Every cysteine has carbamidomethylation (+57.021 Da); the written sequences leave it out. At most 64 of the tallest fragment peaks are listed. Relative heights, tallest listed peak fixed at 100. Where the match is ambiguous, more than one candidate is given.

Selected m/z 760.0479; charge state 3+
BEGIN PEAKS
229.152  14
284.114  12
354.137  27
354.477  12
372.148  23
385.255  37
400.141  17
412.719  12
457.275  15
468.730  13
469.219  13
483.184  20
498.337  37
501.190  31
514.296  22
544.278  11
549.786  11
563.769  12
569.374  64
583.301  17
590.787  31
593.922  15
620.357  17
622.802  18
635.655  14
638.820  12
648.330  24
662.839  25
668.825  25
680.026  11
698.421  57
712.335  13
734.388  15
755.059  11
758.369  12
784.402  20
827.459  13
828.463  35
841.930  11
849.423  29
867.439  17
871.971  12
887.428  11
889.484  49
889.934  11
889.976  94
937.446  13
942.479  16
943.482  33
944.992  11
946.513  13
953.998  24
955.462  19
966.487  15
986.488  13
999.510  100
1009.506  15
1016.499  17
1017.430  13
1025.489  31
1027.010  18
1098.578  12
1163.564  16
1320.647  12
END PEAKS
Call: ENQEPLRSPEVGDEEALRPL
Estimated confidence: 0.99
PTMs: none
Formula: C96H156N28O36
Mass error: -0.8 ppm
Bond coverage: 14 of 19
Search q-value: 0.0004
Taxon: Homo sapiens
Measured neutral mass: 2277.122 Da
Specificity: one end was not made by the enzyme
Order taken from the database: E1-Q3, P5-L6, P9-E10, P19-L20
What each peak is: 999.510 y9, 569.374 y5, 698.421 y6, 889.484 y16^2, 385.255 y3, 498.337 y4, 590.787 b10^2, 501.190 b4, 1025.489 b18^2, 849.423 b7-H2O, 354.137 b3-H2O, 662.839 y12^2, 668.825 b12^2, 953.998 y17^2, 372.148 b3, 483.184 b4-H2O, 784.402 y14^2, 1016.499 b18-H2O^2, 867.439 b7, 942.479 y8, 1009.506 y18-NH3^2, 229.152 y2, 937.446 b8-NH3, 468.730 b8-H2O^2, 827.459 y7, 469.219 b8-NH3^2, 1098.578 y10, 944.992 y17-H2O^2, 549.786 y10^2

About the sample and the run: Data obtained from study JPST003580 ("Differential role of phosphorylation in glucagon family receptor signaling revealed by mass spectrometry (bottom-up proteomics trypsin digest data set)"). The analysed material came from Homo sapiens. Conditions of this sample: strain: FreeStyle 293-F; material: cells; treatment: glucagon (1-29); dose: 1 µM; time: 10 min. Digestion protease: trypsin.